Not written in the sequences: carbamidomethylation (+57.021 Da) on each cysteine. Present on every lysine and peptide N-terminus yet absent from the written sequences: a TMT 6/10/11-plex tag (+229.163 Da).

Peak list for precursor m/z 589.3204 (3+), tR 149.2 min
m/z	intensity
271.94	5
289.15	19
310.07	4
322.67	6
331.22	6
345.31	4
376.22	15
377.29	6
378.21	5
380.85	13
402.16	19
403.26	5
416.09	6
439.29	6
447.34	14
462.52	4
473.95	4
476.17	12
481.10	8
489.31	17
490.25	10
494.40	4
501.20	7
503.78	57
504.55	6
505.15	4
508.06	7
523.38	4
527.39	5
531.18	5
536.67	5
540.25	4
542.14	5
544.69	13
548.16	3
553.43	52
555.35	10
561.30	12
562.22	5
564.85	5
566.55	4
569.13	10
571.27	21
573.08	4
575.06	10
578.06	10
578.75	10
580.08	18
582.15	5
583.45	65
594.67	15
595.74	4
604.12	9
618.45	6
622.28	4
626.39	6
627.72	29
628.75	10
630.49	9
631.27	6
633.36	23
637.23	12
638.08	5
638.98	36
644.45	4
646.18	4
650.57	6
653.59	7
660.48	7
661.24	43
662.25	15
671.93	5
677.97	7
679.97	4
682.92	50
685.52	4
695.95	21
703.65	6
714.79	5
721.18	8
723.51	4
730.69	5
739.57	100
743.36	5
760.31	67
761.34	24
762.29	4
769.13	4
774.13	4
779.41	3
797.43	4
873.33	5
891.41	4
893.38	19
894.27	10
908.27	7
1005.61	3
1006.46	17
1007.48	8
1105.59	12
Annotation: {"289.15": "y(2)", "501.20": "y(4)", "661.24": "y(5)", "760.31": "y(6)", "380.85": "y(6)²⁺", "873.33": "y(7)", "779.41": "b(5)", "893.38": "b(6)", "447.34": "b(6)²⁺", "1006.46": "b(7)", "503.78": "b(7)²⁺", "1105.59": "b(8)", "553.43": "b(8)²⁺", "633.36": "b(9)²⁺", "739.57": "b(11)²⁺", "402.16": "y(3) or b(2)", "682.92": "y(11)²⁺ or b(10)²⁺", "583.45": "precursor-H2O³⁺", "662.25": "y(5) 13C", "894.27": "b(6) 13C", "1007.48": "b(7) 13C"}
Best match: TATFENIVCVLNR [0.99]
Precursor error: -0.1 ppm; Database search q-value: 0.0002; Protein match: TNF receptor-associated factor 2 (TRAF2, Q12933); Precursor neutral mass: 1764.939 Da; Residues the ladder does not order: T1-E5, V10-L11, N12-R13

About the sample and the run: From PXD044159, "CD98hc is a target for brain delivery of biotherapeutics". The sample was obtained from Homo sapiens. The proteins were cleaved with trypsin. The spectra come from Orbitrap Fusion, and fragmentation was by CID. The fragment scans are low resolution (about ±0.5 m/z).